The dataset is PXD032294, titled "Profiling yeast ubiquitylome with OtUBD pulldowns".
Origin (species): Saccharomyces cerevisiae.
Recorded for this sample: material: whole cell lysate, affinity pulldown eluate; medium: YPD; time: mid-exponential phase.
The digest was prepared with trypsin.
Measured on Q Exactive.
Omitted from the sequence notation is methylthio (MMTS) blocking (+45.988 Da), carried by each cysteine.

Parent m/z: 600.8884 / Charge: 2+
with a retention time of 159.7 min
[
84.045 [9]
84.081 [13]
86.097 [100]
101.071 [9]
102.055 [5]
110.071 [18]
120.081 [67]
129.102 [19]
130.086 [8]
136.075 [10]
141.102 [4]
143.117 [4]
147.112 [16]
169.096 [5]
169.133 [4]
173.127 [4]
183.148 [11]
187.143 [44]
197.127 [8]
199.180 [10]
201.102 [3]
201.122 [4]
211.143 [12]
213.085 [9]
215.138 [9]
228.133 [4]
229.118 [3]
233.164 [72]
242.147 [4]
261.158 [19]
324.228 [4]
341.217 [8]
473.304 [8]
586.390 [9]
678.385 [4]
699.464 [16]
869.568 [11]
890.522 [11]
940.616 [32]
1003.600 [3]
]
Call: FIAGIILNIVK
ID confidence: 0.99
Elemental formula: C59H101N13O13; Intensity explained: 66%; Organism: Saccharomyces cerevisiae; Precursor neutral mass: 1199.762 Da; Residues the ladder does not order: F1-I2, G4-I5, N8-V10
Labelled peaks:
[
84.045 [9] (?)
84.081 [13] (immonium K-17)
86.097 [100] (immonium L/I)
101.071 [9] (?)
102.055 [5] (?)
110.071 [18] (?)
120.081 [67] (immonium F)
129.102 [19] (y1-18)
130.086 [8] (y1-17)
136.075 [10] (?)
141.102 [4] (?)
143.117 [4] (?)
147.112 [16] (y1)
169.096 [5] (?)
169.133 [4] (?)
173.127 [4] (?)
183.148 [11] (?)
187.143 [44] (?)
197.127 [8] (?)
199.180 [10] (?)
201.102 [3] (?)
201.122 [4] (?)
211.143 [12] (?)
213.085 [9] (?)
215.138 [9] (?)
228.133 [4] (internal LN)
229.118 [3] (?)
233.164 [72] (a2)
242.147 [4] (internal IAG)
261.158 [19] (b2)
324.228 [4] (?)
341.217 [8] (internal ILN)
473.304 [8] (y4)
586.390 [9] (y5)
678.385 [4] (?)
699.464 [16] (y6)
869.568 [11] (y8)
890.522 [11] (?)
940.616 [32] (y9)
1003.600 [3] (?)
]